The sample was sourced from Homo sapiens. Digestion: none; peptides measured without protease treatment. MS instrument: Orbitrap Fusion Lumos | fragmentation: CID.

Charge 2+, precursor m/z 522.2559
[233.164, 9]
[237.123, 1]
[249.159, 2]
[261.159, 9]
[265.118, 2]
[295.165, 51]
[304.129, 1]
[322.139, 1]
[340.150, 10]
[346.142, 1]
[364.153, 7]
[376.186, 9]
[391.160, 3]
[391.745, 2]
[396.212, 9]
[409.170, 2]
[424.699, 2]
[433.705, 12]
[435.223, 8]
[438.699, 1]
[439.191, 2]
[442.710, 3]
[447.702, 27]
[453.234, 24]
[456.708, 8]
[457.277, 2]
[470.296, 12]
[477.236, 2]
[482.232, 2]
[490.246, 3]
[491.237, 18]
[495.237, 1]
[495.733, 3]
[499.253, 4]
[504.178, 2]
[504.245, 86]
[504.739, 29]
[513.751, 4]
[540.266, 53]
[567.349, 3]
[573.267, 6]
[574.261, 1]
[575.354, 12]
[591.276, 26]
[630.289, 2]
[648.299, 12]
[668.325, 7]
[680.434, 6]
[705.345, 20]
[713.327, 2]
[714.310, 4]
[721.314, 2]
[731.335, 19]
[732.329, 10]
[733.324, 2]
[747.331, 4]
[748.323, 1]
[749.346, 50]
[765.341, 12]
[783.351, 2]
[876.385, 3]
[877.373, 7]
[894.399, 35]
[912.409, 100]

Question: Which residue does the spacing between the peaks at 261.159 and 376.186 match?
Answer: The gap amounts to 115.027; the matching residue is aspartate (D) at residue mass 115.027.

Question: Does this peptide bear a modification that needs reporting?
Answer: No, there is none to report.

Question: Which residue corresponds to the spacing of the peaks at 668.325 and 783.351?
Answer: They sit 115.026 apart, and that matches aspartate (D) (residue mass 115.027).

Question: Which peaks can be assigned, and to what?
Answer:
a2	233.164
TY-CO internal	237.123
b2	261.159
TY internal	265.118
y2	295.165
GTY-H2O internal	304.129
GTY internal	322.139
b3	376.186
FDQ internal	391.160
y3	396.212
SGTY internal	409.170
y4-H2O	435.223
y4	453.234
b4	504.245
y5	540.266
b5-H2O	573.267
b5	591.276
b6-H2O	630.289
b6	648.299
y6	668.325
b7-H2O	731.335
b7	749.346
y7-H2O	765.341
y7	783.351
b8-H2O	894.399
b8	912.409

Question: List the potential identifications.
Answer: IFDQSGTYL
Confidence: 0.99

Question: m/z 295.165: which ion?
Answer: The peak at m/z 295.165 is assigned to y2, which represents the last 2 residues (YL), charge 1+.

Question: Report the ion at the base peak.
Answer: m/z 912.409 = b8; the first 8 residues (IFDQSGTY), charge 1+.